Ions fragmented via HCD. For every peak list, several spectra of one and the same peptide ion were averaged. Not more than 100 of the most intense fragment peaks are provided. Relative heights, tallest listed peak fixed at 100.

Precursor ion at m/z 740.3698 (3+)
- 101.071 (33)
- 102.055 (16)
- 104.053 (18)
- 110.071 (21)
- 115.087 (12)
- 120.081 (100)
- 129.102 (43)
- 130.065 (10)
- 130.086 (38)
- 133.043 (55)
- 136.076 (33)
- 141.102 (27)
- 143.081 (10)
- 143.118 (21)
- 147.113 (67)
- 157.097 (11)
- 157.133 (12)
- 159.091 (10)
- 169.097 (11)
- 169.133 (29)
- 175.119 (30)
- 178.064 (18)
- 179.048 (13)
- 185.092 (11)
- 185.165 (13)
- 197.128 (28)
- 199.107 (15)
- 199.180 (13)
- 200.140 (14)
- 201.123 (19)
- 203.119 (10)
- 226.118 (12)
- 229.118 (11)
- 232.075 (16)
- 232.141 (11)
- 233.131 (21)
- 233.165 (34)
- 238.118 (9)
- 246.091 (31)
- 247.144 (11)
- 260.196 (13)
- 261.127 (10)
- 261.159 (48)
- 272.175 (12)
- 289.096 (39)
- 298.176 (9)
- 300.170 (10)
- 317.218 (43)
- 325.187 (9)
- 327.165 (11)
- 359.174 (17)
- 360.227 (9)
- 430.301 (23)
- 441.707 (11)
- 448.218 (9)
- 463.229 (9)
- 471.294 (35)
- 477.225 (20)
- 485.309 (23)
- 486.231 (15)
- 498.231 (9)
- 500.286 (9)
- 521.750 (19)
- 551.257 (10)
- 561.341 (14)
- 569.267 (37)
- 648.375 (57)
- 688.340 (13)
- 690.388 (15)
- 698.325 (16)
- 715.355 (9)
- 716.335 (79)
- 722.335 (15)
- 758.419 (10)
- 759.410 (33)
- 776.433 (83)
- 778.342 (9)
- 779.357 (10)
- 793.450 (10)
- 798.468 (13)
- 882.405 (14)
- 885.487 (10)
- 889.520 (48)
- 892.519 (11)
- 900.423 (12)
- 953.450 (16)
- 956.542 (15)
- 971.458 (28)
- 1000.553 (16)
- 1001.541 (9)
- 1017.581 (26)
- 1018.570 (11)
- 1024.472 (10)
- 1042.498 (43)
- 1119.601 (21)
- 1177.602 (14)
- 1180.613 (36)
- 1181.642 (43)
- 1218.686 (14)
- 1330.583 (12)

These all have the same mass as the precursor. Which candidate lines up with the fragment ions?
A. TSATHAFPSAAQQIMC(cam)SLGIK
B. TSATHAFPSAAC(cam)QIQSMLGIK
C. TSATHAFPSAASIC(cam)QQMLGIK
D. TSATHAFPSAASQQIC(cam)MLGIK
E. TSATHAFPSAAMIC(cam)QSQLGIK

Best fit: B

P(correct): 0.99
Interpreted peaks: y1 (147.113); y2 (260.196); y3 (317.218); y4 (430.301); y5 (561.341); y6 (648.375); y7 (776.433); y8 (889.520); y9 (1017.581); y10 (1177.602); b5 (498.231); b6 (569.267); b7 (716.335); b9 (900.423); b10 (971.458); b10 2+ (486.231); b11 (1042.498); b11 2+ (521.750); b13 (1330.583); b14 2+ (722.335); y1-H2O (129.102); y1-NH3 (130.086); y7-H2O (758.419); y7-NH3 (759.410); y9-NH3 (1000.553); y9-H2O 2+ (500.286); b6-H2O (551.257); b7-H2O (698.325); b9-H2O (882.405); b9-H2O 2+ (441.707); b10-H2O (953.450); b10-H2O 2+ (477.225); b11-H2O (1024.472); a7 (688.340); int AA-CO (115.087); int AA (143.081); int PS-CO (157.097); int PS (185.092); int AC(cam) (232.075); int C(cam)Q (289.096); int PSAA (327.165); imm Q (101.071); imm M (104.053); imm H (110.071); imm F (120.081); imm C(cam) (133.043); y9-NH3 M+1 (1001.541); y9 M+1 (1018.570)